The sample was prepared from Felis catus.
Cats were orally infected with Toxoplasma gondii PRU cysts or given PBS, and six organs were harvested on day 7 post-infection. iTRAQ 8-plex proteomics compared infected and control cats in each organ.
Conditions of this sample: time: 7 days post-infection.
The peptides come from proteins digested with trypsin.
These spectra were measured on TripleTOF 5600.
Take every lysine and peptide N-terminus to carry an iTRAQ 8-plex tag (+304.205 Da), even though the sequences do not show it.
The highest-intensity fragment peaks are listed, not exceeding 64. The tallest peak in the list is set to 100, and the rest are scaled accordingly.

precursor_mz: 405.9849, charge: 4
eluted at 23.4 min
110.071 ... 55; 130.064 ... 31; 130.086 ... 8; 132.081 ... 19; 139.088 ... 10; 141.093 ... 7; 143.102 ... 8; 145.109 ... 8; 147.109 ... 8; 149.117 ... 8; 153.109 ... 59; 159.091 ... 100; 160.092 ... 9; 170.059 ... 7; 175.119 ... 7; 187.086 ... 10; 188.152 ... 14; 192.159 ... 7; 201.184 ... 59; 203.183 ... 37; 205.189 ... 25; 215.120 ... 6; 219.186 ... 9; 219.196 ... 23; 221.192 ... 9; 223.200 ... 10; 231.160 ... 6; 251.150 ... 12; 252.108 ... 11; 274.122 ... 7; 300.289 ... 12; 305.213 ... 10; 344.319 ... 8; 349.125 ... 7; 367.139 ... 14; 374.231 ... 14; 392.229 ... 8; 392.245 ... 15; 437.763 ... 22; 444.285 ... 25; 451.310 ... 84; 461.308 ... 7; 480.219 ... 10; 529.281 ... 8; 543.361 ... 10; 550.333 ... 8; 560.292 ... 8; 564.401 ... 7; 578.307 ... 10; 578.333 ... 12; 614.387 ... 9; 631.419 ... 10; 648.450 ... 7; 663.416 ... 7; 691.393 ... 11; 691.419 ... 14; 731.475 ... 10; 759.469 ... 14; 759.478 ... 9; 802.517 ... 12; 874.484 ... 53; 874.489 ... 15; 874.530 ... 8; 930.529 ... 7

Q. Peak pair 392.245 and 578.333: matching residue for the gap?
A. A gap of 186.088 fits tryptophan (W), residue mass 186.079.

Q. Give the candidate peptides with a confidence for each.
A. SWLHNDLK
Conf.: probable, 95%

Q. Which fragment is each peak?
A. 159.091 = immonium W | 451.310 = y1 | 110.071 = immonium H | 392.245 = b1 | 367.139 = HND internal | 691.419 = b3 | 578.333 = b2 | 480.219 = LHND internal | 305.213 = intact tag | 529.281 = b6++ | 550.333 = a2 | 930.529 = y5 | 564.401 = y2 | 663.416 = a3

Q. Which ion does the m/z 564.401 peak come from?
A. For m/z 564.401, the assignment is y2: the last 2 residues (LK), charge 1+.

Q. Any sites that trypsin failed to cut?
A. No.